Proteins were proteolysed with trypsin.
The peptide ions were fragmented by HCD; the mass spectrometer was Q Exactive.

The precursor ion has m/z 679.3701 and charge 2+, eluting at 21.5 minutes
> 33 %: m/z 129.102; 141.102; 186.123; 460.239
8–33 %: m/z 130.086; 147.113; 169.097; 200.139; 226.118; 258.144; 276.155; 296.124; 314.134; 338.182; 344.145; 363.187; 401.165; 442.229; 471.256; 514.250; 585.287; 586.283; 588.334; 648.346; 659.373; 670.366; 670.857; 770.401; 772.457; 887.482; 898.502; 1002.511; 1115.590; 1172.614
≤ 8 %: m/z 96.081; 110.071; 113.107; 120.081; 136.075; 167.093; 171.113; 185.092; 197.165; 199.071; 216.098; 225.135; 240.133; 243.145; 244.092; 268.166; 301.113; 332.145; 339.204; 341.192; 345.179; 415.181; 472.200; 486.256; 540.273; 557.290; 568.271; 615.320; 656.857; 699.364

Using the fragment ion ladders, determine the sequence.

The uncharged mass of the precursor at m/z 679.3701 (2+) is 1356.726 Da.

y ladder as read from the C-terminus, with water plus a proton (19.018) as the base:
y1 147.113: +128.095 = K
y2 276.155: +129.042 = E
y3 363.187: +87.032 = S
y4 460.239: +97.052 = P
y5 588.334: +128.095 = K
y6 659.373: +71.039 = A
y7 772.457: +113.084 = L/I
y8 887.482: +115.025 = D
y9 1002.511: +115.029 = D
y10 1115.590: +113.079 = L/I
y11 1172.614: +57.024 = G
Step from the final y ion to the whole peptide (MH+): 185.12 = K with the terminal +57.02

b ions, from the N-terminus, starting at a proton (1.007):
b1 186.123: +185.116 = K with the terminal +57.02
b2 243.145: +57.022 = G
b4 471.256: +228.111 = tentatively D + L/I, or E + V, or M + P, order unknown
b5 586.283: +115.027 = D
b6 699.364: +113.081 = L/I
b7 770.401: +71.037 = A
b8 898.502: +128.101 = K

It matches [+57.0215]-KGLDDLAKPSEK, which is 1356.725 Da by calculation. Caveat: nothing in these steps tells L from I.

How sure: strong
Competing matches: K[+57.0215]GLDDLAKPSEK [very weak]
Marked peaks (best match):
m/z 147.11: y1
m/z 276.16: y2
m/z 363.19: y3
m/z 460.24: y4
m/z 588.33: y5
m/z 659.37: y6
m/z 772.46: y7
m/z 887.48: y8
m/z 1002.51: y9
m/z 1115.59: y10
m/z 1172.61: y11
m/z 186.12: b1
m/z 243.15: b2
m/z 471.26: b4
m/z 586.28: b5
m/z 699.36: b6
m/z 770.40: b7
m/z 898.50: b8
m/z 129.10: y1-H2O
m/z 130.09: y1-NH3
m/z 258.14: y2-H2O
m/z 345.18: y3-H2O
m/z 442.23: y4-H2O
m/z 225.14: b2-H2O
m/z 226.12: b2-NH3
m/z 339.20: b3-NH3
m/z 568.27: b5-H2O
m/z 670.37: precursor-H2O^2
m/z 670.86: precursor-NH3^2
m/z 171.11: internal-GL
m/z 185.09: internal-PS
m/z 200.14: internal-AK
m/z 296.12: internal-PSE-H2O
m/z 314.13: internal-PSE
m/z 344.15: internal-LDD
m/z 401.17: internal-GLDD
m/z 415.18: internal-DDLA